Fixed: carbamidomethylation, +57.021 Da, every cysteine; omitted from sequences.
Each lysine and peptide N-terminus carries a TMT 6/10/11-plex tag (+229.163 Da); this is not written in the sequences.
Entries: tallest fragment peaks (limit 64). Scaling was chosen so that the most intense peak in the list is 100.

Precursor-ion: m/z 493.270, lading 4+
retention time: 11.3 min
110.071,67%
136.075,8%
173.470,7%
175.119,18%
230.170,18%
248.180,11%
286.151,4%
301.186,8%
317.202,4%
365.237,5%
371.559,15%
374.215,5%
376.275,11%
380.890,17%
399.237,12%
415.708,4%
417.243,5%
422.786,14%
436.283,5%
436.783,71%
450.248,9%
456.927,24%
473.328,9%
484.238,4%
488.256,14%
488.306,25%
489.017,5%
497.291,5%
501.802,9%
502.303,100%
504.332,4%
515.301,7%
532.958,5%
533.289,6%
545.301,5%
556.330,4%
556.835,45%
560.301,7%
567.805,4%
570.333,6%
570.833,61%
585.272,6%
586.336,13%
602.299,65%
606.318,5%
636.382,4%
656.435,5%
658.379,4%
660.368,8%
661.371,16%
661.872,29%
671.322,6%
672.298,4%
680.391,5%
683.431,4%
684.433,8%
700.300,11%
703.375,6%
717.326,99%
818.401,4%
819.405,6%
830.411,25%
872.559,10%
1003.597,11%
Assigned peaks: 175.119 -> y1 +R; 374.215 -> y3 +AQ; 488.256 -> y4 +N; 602.299 -> y5 +N; 717.326 -> y6 +N[Deamidated]; 830.411 -> y7 +I; 415.708 -> y7(2+); 484.238 -> y8(2+) +H; 872.559 -> b4; 436.783 -> b4(2+); 1003.597 -> b5 +M; 502.303 -> b5(2+); 570.833 -> b6(2+) +H; 380.890 -> b6(3+); 456.927 -> b8(3+) +IN[Deamidated]; 532.958 -> b10(3+) +NN; 286.151 -> y2-NH3; 585.272 -> y5-NH3; 700.300 -> y6-NH3; 489.017 -> precursor-NH3(4+); 110.071 -> immonium H; 230.170 -> cleaved tag; 533.289 -> b10(3+) M+1
Candidates, best first:
* KVGEMHIN[Deamidated]NNAQR, very high
Intensity explained: 64%
Protein match: Uncharacterized protein (CTHT_0001800, G0RZ59)
Protein positions: 409-421
Protein's organism: Chaetomium thermophilum
Precursor neutral mass: 1969.051 Da

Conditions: The material is from Thermochaetoides thermophila. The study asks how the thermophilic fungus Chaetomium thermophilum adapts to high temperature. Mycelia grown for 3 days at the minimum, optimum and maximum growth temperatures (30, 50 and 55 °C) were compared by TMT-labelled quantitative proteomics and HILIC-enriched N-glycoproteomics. Sample details: strain: CGMCC 3.17990; material: mycelium; medium: CCM medium; time: 3 days growth; temperature: 30, 50 and 55 °C mixed in one TMT set; fraction: 4. Protease used: trypsin. The instrument in this experiment was Q Exactive Plus; ions were fragmented by HCD.